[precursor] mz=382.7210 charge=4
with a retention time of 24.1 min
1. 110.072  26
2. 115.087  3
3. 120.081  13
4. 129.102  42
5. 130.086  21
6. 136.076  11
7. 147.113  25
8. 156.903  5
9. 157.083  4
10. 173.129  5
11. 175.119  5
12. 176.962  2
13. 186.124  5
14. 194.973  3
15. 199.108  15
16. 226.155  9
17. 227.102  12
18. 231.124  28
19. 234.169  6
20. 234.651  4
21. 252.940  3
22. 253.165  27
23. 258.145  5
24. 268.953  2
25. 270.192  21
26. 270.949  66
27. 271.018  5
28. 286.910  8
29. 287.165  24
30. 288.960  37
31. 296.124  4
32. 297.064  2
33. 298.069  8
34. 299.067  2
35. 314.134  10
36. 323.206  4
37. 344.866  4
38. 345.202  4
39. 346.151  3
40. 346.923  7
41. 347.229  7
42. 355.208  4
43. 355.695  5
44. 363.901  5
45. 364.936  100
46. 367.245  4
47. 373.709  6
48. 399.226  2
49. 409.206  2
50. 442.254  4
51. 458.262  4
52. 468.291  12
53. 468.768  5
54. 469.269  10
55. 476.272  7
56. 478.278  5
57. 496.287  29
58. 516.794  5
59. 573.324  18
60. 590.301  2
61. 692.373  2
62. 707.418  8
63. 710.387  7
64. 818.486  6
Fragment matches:
y1 +K	147.113
y3 +SI	347.229
y4 +E	476.272
y5 +P	573.324
y5^2	287.165
y6 +H	710.387
y6^2	355.695
y9^2 +PPK	516.794
y9^3	344.866
b2 +LR	270.192
b3 +P	367.245
b4 +E	496.287
b7 +PPK	818.486
b8^2 +H	478.278
y1-H2O	129.102
y1-NH3	130.086
y4-H2O	458.262
y6-H2O	692.373
b2-NH3	253.165
b3-H2O^2	175.119
b8-H2O^2	469.269
a4	468.291
internal-PES-H2O	296.124
internal-PES	314.134
internal-PPK	323.206
imm. H	110.072
y9^3 isotope	345.202
Proposed sequence: LRPEPPKHPESIK - 0.99
Error: -1.3 ppm; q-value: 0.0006; Protein: Bromodomain-containing protein 4 (BRD4, O60885); Protein positions: 1129-1141; Organism: Homo sapiens; Peptide ends: one end was not made by the enzyme

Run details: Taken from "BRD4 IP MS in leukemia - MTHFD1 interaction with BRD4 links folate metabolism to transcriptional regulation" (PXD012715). Species sampled: Homo sapiens. Recorded for this sample: material: nuclear extract of leukemia cells; extract: BRD4 immunopurification, on-bead digest. The digestion used trypsin. How were the spectra acquired? On Q Exactive, using HCD.